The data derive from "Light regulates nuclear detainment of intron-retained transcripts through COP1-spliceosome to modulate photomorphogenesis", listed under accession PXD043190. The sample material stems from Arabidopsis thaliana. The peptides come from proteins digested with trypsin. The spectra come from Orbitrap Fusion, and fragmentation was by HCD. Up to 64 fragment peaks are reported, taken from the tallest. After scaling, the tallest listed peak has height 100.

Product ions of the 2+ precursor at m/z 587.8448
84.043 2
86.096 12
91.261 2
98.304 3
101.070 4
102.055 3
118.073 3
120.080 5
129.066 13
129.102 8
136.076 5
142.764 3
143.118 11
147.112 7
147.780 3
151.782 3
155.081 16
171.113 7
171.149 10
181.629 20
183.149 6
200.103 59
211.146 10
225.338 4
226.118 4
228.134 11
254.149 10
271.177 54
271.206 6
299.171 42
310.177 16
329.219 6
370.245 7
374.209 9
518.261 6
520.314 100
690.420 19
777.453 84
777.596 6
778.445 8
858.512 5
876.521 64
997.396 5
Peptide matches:
#1 AGAVVSGIPLYK: 99%
Mods: none
Theoretical neutral mass: 1173.6758 Da
Error: -0.6 ppm
Interpreted peaks:
84.043 2 unknown
86.096 12 L/I immonium
91.261 2 unknown
98.304 3 unknown
101.070 4 a2
102.055 3 unknown
118.073 3 unknown
120.080 5 unknown
129.066 13 b2
129.102 8 y1-H2O
136.076 5 Y immonium
142.764 3 unknown
143.118 11 int AV-CO
147.112 7 y1
147.780 3 unknown
151.782 3 unknown
155.081 16 unknown
171.113 7 int AV
171.149 10 unknown
181.629 20 unknown
183.149 6 int IP-CO
200.103 59 b3
211.146 10 int IP
225.338 4 unknown
226.118 4 unknown
228.134 11 int GAV
254.149 10 unknown
271.177 54 a4
271.206 6 unknown
299.171 42 b4
310.177 16 y2
329.219 6 unknown
370.245 7 unknown
374.209 9 int PLY
518.261 6 unknown
520.314 100 y4
690.420 19 y6
777.453 84 y7
777.596 6 unknown
778.445 8 unknown
858.512 5 y8-H2O
876.521 64 y8
997.396 5 unknown